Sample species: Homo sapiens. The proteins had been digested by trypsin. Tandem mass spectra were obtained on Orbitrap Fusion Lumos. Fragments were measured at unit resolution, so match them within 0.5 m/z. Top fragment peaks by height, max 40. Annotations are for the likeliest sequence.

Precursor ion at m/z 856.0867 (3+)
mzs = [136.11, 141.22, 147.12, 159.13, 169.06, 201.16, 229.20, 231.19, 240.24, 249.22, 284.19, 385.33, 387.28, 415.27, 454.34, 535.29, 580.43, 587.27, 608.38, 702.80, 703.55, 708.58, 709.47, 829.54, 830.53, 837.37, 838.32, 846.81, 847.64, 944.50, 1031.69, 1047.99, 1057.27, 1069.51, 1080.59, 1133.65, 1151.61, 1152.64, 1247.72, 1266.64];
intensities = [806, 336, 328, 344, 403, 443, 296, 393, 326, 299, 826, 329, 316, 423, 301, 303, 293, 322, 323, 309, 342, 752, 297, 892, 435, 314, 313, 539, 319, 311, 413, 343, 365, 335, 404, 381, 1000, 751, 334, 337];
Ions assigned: 147.12 [y1], 201.16 [a2], 229.20 [b2], 415.27 [y7++], 580.43 [a5], 608.38 [b5], 708.58 [y13++], 829.54 [y7], 830.53 [y7 isotope], 944.50 [y8], 1031.69 [y9], 1080.59 [b10], 1133.65 [b11-H2O], 1151.61 [b11], 1152.64 [b11 isotope], 1247.72 [y11]
Likeliest peptide: DIIEHLNTSGAPADTSDPLQQICK, very likely, 90%
Modifications: none
Formula: C108H176N30O40S
Calculated monoisotopic mass: 2565.2381 Da
Error: +0.1 ppm
Share of listed intensity explained: 46%
Backbone bonds with an ion: 9 of 23
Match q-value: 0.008
Protein match: Nuclear pore glycoprotein p62 (NUP62, P37198)
Residues: 453-476
Neutral mass: 2565.238 Da
Stretches of unproven order: D1-I2, I3-H5, L6-G10, P12-A13, D14-T15, P18-C23